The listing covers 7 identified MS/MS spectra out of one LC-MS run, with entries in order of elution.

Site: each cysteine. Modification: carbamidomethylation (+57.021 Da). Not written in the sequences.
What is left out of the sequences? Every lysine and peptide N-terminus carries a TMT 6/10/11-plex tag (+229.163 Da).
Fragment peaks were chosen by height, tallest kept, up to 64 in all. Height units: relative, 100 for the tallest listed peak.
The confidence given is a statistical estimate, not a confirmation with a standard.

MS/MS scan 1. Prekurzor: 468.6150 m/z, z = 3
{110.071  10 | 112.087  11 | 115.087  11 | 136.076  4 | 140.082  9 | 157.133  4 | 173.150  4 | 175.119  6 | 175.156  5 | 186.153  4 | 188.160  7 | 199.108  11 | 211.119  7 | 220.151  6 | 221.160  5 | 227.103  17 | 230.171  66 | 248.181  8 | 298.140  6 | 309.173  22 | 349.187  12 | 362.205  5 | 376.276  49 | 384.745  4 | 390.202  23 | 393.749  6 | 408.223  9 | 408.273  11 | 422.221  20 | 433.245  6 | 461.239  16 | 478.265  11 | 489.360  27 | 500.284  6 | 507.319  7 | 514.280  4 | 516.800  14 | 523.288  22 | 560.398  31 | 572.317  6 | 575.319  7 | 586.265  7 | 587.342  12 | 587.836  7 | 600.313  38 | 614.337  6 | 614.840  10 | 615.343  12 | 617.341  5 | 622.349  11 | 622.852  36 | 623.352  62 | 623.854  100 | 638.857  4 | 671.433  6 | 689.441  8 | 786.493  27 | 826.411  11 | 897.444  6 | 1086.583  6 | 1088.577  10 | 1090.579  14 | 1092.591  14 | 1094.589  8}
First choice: CARPEALK with an M+1 precursor, 99%
Peak labels:
{110.071  10 = none | 112.087  11 = immonium R-NH3 | 115.087  11 = none | 136.076  4 = none | 140.082  9 = none | 157.133  4 = none | 173.150  4 = none | 175.119  6 = none | 175.156  5 = none | 186.153  4 = none | 188.160  7 = none | 199.108  11 = none | 211.119  7 = none | 220.151  6 = none | 221.160  5 = none | 227.103  17 = none | 230.171  66 = cleaved tag | 248.181  8 = none | 298.140  6 = PEA internal | 309.173  22 = b3^2 | 349.187  12 = b4-NH3^2 | 362.205  5 = a1 | 376.276  49 = y1 | 384.745  4 = y5-H2O^2 | 390.202  23 = b1 | 393.749  6 = y5^2 | 408.223  9 = none | 408.273  11 = none | 422.221  20 = b5^2 | 433.245  6 = a2 | 461.239  16 = b2 | 478.265  11 = none | 489.360  27 = y2 | 500.284  6 = none | 507.319  7 = y7^2 | 514.280  4 = b7^2 | 516.800  14 = none | 523.288  22 = none | 560.398  31 = y3 | 572.317  6 = none | 575.319  7 = none | 586.265  7 = none | 587.342  12 = none | 587.836  7 = none | 600.313  38 = b3-NH3 | 614.337  6 = none | 614.840  10 = none | 615.343  12 = none | 617.341  5 = b3 | 622.349  11 = none | 622.852  36 = none | 623.352  62 = none | 623.854  100 = none | 638.857  4 = none | 671.433  6 = y4-H2O | 689.441  8 = y4 | 786.493  27 = y5 | 826.411  11 = b5-NH3 | 897.444  6 = b6-NH3 | 1086.583  6 = none | 1088.577  10 = none | 1090.579  14 = none | 1092.591  14 = none | 1094.589  8 = none}

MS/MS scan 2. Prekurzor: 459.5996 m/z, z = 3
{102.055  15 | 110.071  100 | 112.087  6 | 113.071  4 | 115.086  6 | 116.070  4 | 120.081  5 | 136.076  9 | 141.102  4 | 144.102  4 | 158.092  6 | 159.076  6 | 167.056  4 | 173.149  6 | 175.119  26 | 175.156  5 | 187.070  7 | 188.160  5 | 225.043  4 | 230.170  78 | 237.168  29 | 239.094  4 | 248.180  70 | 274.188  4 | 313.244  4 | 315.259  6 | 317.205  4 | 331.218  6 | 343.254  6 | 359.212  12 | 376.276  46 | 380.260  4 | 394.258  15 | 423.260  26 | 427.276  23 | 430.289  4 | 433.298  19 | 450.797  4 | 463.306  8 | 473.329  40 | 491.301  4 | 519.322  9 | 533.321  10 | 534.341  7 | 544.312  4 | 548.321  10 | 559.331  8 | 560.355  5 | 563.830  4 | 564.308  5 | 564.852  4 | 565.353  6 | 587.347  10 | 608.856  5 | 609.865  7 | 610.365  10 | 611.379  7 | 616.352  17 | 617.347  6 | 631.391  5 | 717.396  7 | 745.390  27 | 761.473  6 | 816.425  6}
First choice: EVTGEASPK with an M+1 precursor, 99%
Peak labels:
{102.055  15 = immonium E | 110.071  100 = none | 112.087  6 = none | 113.071  4 = none | 115.086  6 = none | 116.070  4 = none | 120.081  5 = none | 136.076  9 = none | 141.102  4 = none | 144.102  4 = none | 158.092  6 = none | 159.076  6 = none | 167.056  4 = none | 173.149  6 = none | 175.119  26 = none | 175.156  5 = none | 187.070  7 = none | 188.160  5 = none | 225.043  4 = none | 230.170  78 = cleaved tag | 237.168  29 = y2^2 | 239.094  4 = none | 248.180  70 = none | 274.188  4 = none | 313.244  4 = none | 315.259  6 = none | 317.205  4 = none | 331.218  6 = a1 | 343.254  6 = none | 359.212  12 = b1 | 376.276  46 = y1 | 380.260  4 = none | 394.258  15 = none | 423.260  26 = none | 427.276  23 = none | 430.289  4 = a2 | 433.298  19 = none | 450.797  4 = none | 463.306  8 = none | 473.329  40 = y2 | 491.301  4 = none | 519.322  9 = none | 533.321  10 = none | 534.341  7 = none | 544.312  4 = none | 548.321  10 = none | 559.331  8 = b3 | 560.355  5 = y3 | 563.830  4 = none | 564.308  5 = none | 564.852  4 = none | 565.353  6 = none | 587.347  10 = none | 608.856  5 = none | 609.865  7 = none | 610.365  10 = none | 611.379  7 = none | 616.352  17 = b4 | 617.347  6 = none | 631.391  5 = y4 | 717.396  7 = a5 | 745.390  27 = b5 | 761.473  6 = none | 816.425  6 = b6}

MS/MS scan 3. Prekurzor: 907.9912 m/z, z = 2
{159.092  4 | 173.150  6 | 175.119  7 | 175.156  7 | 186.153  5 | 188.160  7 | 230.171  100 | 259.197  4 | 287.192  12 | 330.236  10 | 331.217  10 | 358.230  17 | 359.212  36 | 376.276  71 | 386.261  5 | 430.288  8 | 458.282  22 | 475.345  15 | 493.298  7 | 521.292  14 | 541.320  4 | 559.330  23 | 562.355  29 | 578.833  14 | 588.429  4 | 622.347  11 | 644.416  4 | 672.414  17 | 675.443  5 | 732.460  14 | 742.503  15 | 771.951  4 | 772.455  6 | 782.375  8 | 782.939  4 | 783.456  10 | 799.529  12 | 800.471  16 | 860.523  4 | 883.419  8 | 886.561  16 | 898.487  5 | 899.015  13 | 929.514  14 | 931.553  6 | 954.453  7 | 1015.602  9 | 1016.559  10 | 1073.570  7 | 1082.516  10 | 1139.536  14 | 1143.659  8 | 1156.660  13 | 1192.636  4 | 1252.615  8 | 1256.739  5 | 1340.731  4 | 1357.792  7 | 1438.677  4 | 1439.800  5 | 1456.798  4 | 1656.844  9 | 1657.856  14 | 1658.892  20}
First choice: GAYTCTAQGIWK with an M+1 precursor, 99%
Peak labels:
{159.092  4 = immonium W | 173.150  6 = none | 175.119  7 = none | 175.156  7 = none | 186.153  5 = none | 188.160  7 = none | 230.171  100 = cleaved tag | 259.197  4 = a1 | 287.192  12 = b1 | 330.236  10 = a2 | 331.217  10 = none | 358.230  17 = b2 | 359.212  36 = none | 376.276  71 = y1 | 386.261  5 = none | 430.288  8 = none | 458.282  22 = none | 475.345  15 = none | 493.298  7 = a3 | 521.292  14 = b3 | 541.320  4 = none | 559.330  23 = none | 562.355  29 = y2 | 578.833  14 = none | 588.429  4 = none | 622.347  11 = none | 644.416  4 = none | 672.414  17 = none | 675.443  5 = y3 | 732.460  14 = y4 | 742.503  15 = none | 771.951  4 = none | 772.455  6 = none | 782.375  8 = b5 | 782.939  4 = none | 783.456  10 = none | 799.529  12 = none | 800.471  16 = none | 860.523  4 = y5 | 883.419  8 = b6 | 886.561  16 = none | 898.487  5 = parent-H2O^2 | 899.015  13 = none | 929.514  14 = none | 931.553  6 = y6 | 954.453  7 = b7 | 1015.602  9 = none | 1016.559  10 = none | 1073.570  7 = none | 1082.516  10 = b8 | 1139.536  14 = b9 | 1143.659  8 = none | 1156.660  13 = none | 1192.636  4 = y8 | 1252.615  8 = b10 | 1256.739  5 = none | 1340.731  4 = none | 1357.792  7 = none | 1438.677  4 = none | 1439.800  5 = none | 1456.798  4 = none | 1656.844  9 = none | 1657.856  14 = none | 1658.892  20 = none}

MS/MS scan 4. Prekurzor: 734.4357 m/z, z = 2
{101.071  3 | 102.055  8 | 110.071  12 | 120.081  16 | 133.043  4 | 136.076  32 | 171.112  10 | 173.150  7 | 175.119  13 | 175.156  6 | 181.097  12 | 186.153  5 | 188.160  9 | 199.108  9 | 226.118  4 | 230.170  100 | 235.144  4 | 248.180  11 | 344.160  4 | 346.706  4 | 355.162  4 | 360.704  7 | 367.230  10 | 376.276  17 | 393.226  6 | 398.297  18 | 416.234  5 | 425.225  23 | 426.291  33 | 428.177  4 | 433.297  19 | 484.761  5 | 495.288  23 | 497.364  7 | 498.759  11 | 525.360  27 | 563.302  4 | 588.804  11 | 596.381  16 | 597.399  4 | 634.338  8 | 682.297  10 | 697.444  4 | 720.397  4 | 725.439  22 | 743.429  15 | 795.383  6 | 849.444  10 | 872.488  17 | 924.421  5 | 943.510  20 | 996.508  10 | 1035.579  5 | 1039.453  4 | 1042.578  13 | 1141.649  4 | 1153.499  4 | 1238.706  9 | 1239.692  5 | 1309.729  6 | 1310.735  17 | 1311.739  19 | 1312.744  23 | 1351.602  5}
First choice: PVVAEFYGK, 99%
Peak labels:
{101.071  3 = none | 102.055  8 = immonium E | 110.071  12 = none | 120.081  16 = immonium F | 133.043  4 = none | 136.076  32 = immonium Y | 171.112  10 = none | 173.150  7 = none | 175.119  13 = none | 175.156  6 = none | 181.097  12 = none | 186.153  5 = none | 188.160  9 = none | 199.108  9 = none | 226.118  4 = none | 230.170  100 = cleaved tag | 235.144  4 = none | 248.180  11 = none | 344.160  4 = none | 346.706  4 = none | 355.162  4 = none | 360.704  7 = none | 367.230  10 = none | 376.276  17 = y1 | 393.226  6 = none | 398.297  18 = a2 | 416.234  5 = none | 425.225  23 = none | 426.291  33 = b2 | 428.177  4 = none | 433.297  19 = y2 | 484.761  5 = none | 495.288  23 = none | 497.364  7 = a3 | 498.759  11 = none | 525.360  27 = b3 | 563.302  4 = none | 588.804  11 = none | 596.381  16 = none | 597.399  4 = none | 634.338  8 = none | 682.297  10 = none | 697.444  4 = a5 | 720.397  4 = none | 725.439  22 = b5 | 743.429  15 = y4 | 795.383  6 = none | 849.444  10 = none | 872.488  17 = none | 924.421  5 = none | 943.510  20 = y6 | 996.508  10 = none | 1035.579  5 = b7 | 1039.453  4 = none | 1042.578  13 = y7 | 1141.649  4 = y8 | 1153.499  4 = none | 1238.706  9 = none | 1239.692  5 = none | 1309.729  6 = none | 1310.735  17 = none | 1311.739  19 = none | 1312.744  23 = none | 1351.602  5 = none}

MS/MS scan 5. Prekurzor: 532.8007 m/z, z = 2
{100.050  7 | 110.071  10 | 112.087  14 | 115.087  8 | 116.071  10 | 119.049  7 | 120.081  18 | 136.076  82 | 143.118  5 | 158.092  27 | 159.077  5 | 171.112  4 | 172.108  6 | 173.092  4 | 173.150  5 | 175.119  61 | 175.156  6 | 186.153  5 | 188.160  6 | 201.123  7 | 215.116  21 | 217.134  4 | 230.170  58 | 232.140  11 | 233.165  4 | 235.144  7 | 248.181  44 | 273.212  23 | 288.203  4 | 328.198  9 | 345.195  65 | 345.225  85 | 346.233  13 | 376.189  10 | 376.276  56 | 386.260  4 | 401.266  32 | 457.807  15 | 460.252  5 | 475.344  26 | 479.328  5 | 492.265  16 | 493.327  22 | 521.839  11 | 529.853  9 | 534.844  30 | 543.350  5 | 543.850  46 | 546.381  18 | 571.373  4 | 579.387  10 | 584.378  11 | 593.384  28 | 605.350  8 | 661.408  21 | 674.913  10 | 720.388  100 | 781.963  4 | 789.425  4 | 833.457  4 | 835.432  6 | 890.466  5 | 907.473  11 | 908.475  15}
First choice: N[Deamidated]FLDIGR, 99%
Peak labels:
{100.050  7 = none | 110.071  10 = none | 112.087  14 = immonium R-NH3 | 115.087  8 = none | 116.071  10 = none | 119.049  7 = none | 120.081  18 = immonium F | 136.076  82 = none | 143.118  5 = none | 158.092  27 = y1-NH3 | 159.077  5 = none | 171.112  4 = none | 172.108  6 = none | 173.092  4 = none | 173.150  5 = none | 175.119  61 = y1 | 175.156  6 = none | 186.153  5 = none | 188.160  6 = none | 201.123  7 = none | 215.116  21 = y2-NH3 | 217.134  4 = none | 230.170  58 = cleaved tag | 232.140  11 = y2 | 233.165  4 = none | 235.144  7 = none | 248.181  44 = none | 273.212  23 = none | 288.203  4 = none | 328.198  9 = y3-NH3 | 345.195  65 = b1 | 345.225  85 = y3 | 346.233  13 = none | 376.189  10 = FLD internal | 376.276  56 = none | 386.260  4 = none | 401.266  32 = none | 457.807  15 = none | 460.252  5 = y4 | 475.344  26 = none | 479.328  5 = none | 492.265  16 = b2 | 493.327  22 = none | 521.839  11 = none | 529.853  9 = none | 534.844  30 = none | 543.350  5 = none | 543.850  46 = none | 546.381  18 = none | 571.373  4 = none | 579.387  10 = none | 584.378  11 = none | 593.384  28 = none | 605.350  8 = b3 | 661.408  21 = none | 674.913  10 = none | 720.388  100 = b4 | 781.963  4 = none | 789.425  4 = none | 833.457  4 = b5 | 835.432  6 = none | 890.466  5 = b6 | 907.473  11 = none | 908.475  15 = none}

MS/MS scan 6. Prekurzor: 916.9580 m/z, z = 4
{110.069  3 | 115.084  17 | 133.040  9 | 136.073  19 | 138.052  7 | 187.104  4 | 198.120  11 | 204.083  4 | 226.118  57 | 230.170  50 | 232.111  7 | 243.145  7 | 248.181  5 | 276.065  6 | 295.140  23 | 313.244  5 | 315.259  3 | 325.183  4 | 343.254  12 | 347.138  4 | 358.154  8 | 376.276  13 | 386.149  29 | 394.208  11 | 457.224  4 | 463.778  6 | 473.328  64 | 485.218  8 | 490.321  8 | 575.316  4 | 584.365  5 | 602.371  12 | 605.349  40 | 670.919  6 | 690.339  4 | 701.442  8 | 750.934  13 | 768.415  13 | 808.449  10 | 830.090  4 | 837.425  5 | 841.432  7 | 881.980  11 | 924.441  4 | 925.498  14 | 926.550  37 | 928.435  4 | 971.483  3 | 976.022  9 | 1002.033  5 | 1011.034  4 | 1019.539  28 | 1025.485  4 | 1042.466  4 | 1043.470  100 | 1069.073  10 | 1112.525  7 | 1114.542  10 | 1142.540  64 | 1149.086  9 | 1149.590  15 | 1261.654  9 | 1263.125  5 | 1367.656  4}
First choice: LFDYCDVPQCVSTSFDCGKPQVEPK with an M+1 precursor, 99%
Peak labels:
{110.069  3 = none | 115.084  17 = none | 133.040  9 = none | 136.073  19 = none | 138.052  7 = none | 187.104  4 = none | 198.120  11 = none | 204.083  4 = none | 226.118  57 = PQ internal | 230.170  50 = cleaved tag | 232.111  7 = none | 243.145  7 = none | 248.181  5 = none | 276.065  6 = CD internal | 295.140  23 = none | 313.244  5 = none | 315.259  3 = a1 | 325.183  4 = none | 343.254  12 = b1 | 347.138  4 = CVS internal | 358.154  8 = none | 376.276  13 = y1 | 386.149  29 = PQC internal | 394.208  11 = none | 457.224  4 = none | 463.778  6 = y6^2 | 473.328  64 = y2 | 485.218  8 = VPQC internal | 490.321  8 = b2 | 575.316  4 = CGK internal | 584.365  5 = y3-H2O | 602.371  12 = y3 | 605.349  40 = b3 | 670.919  6 = y8^2 | 690.339  4 = none | 701.442  8 = y4 | 750.934  13 = y9^2 | 768.415  13 = b4 | 808.449  10 = y10^2 | 830.090  4 = none | 837.425  5 = none | 841.432  7 = y18^3 | 881.980  11 = y11^2 | 924.441  4 = none | 925.498  14 = y12^2 | 926.550  37 = y6 | 928.435  4 = b5 | 971.483  3 = none | 976.022  9 = y13^2 | 1002.033  5 = none | 1011.034  4 = y14-NH3^2 | 1019.539  28 = y14^2 | 1025.485  4 = none | 1042.466  4 = none | 1043.470  100 = b6 | 1069.073  10 = y15^2 | 1112.525  7 = none | 1114.542  10 = a7 | 1142.540  64 = b7 | 1149.086  9 = y16^2 | 1149.590  15 = y16^2+i | 1261.654  9 = y18^2 | 1263.125  5 = none | 1367.656  4 = b9}

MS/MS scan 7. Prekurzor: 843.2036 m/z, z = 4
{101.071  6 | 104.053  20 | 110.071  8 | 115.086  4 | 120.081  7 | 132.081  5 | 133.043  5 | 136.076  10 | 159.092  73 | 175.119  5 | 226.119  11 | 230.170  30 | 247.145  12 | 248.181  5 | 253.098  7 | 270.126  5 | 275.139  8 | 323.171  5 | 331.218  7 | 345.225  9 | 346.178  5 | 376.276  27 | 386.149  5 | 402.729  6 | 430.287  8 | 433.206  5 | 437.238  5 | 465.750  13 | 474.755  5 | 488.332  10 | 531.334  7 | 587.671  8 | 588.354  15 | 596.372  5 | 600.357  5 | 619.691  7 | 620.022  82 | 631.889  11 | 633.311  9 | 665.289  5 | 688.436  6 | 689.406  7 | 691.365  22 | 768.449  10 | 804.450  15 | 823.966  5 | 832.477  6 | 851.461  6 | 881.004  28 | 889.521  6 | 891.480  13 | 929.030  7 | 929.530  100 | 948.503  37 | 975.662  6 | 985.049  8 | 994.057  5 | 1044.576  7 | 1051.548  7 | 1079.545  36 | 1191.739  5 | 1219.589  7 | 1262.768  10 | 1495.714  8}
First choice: SITCISGMW[Oxidation]TEPPQCIATDELKK with an M+1 precursor, 85%; else SITCISGM[Oxidation]WTEPPQCIATDELKK with an M+1 precursor, 5%
Peak labels for the leading candidate:
{101.071  6 = immonium Q | 104.053  20 = immonium M | 110.071  8 = none | 115.086  4 = none | 120.081  7 = none | 132.081  5 = none | 133.043  5 = immonium C(cam) | 136.076  10 = none | 159.092  73 = immonium W | 175.119  5 = none | 226.119  11 = PQ internal | 230.170  30 = cleaved tag | 247.145  12 = none | 248.181  5 = none | 253.098  7 = none | 270.126  5 = none | 275.139  8 = none | 323.171  5 = PPQ internal | 331.218  7 = none | 345.225  9 = none | 346.178  5 = none | 376.276  27 = y1 | 386.149  5 = PQC internal | 402.729  6 = none | 430.287  8 = b2 | 433.206  5 = none | 437.238  5 = none | 465.750  13 = none | 474.755  5 = none | 488.332  10 = y4^2 | 531.334  7 = b3 | 587.671  8 = y11^3 | 588.354  15 = none | 596.372  5 = y6^2 | 600.357  5 = none | 619.691  7 = none | 620.022  82 = y12^3 | 631.889  11 = y7^2 | 633.311  9 = none | 665.289  5 = none | 688.436  6 = y8^2 | 689.406  7 = none | 691.365  22 = b4 | 768.449  10 = y9^2 | 804.450  15 = b5 | 823.966  5 = y10-NH3^2 | 832.477  6 = y10^2 | 851.461  6 = none | 881.004  28 = y11^2 | 889.521  6 = none | 891.480  13 = b6 | 929.030  7 = none | 929.530  100 = y12^2 | 948.503  37 = b7 | 975.662  6 = y4 | 985.049  8 = y13-H2O^2 | 994.057  5 = y13^2 | 1044.576  7 = y14^2 | 1051.548  7 = a8 | 1079.545  36 = b8 | 1191.739  5 = y6 | 1219.589  7 = none | 1262.768  10 = y7 | 1495.714  8 = none}

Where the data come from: The biological material was derived from Canis lupus. Sample details: material: serum. Digestion: trypsin. The experiment used Q Exactive as its mass spectrometer.